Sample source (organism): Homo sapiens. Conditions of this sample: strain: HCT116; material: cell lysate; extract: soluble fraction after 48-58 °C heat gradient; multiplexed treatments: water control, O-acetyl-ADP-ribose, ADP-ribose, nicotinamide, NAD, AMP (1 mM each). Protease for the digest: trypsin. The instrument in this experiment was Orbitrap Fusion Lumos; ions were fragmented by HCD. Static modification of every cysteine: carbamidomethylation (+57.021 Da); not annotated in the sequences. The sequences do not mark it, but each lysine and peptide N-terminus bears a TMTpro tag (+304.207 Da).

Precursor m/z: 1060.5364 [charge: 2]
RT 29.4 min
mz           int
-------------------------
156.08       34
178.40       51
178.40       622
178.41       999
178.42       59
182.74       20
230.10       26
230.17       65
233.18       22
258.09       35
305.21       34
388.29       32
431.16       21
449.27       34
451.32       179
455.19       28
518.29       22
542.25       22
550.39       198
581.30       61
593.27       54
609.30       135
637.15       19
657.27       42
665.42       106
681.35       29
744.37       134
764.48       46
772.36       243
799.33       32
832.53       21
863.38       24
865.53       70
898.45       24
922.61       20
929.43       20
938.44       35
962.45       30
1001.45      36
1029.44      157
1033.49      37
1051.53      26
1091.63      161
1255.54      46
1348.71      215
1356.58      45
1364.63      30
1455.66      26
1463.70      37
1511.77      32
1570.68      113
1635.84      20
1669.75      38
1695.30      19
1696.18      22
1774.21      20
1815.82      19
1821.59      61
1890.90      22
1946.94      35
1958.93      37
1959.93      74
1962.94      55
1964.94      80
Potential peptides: {"GSCYPCPETVDVK": "secure"}
Modifications: only the fixed ones | Molecular formula: C79[13C]14H148N18[15N]4O29S2 | Calculated monoisotopic mass: 2119.0575 Da | Precursor mass error: +0.3 ppm | Share of listed intensity explained: 42% | Backbone bonds with an ion: 9 of 12 | Protein match: NF-X1-type zinc finger protein NFXL1 (NFXL1, Q6ZNB6) | Position in protein: 515-527 | Protein's organism: Homo sapiens | Observed mass: 2119.058 Da | Residues whose order the peaks leave open: G1-S2, P5-C6, P7-E8
Peak labels:
whole tag	305.21
b2	449.27
y1	451.32
int PETVD	542.25
y2	550.39
a3	581.30
b3	609.30
y3	665.42
a4	744.37
y4	764.48
b4	772.36
y5	865.53
a6	1001.45
b6	1029.44
precursor-H2O²⁺	1051.53
y7	1091.63
b8	1255.54
y9	1348.71
b9	1356.58
b10	1455.66
y10	1511.77
b11	1570.68
b12	1669.75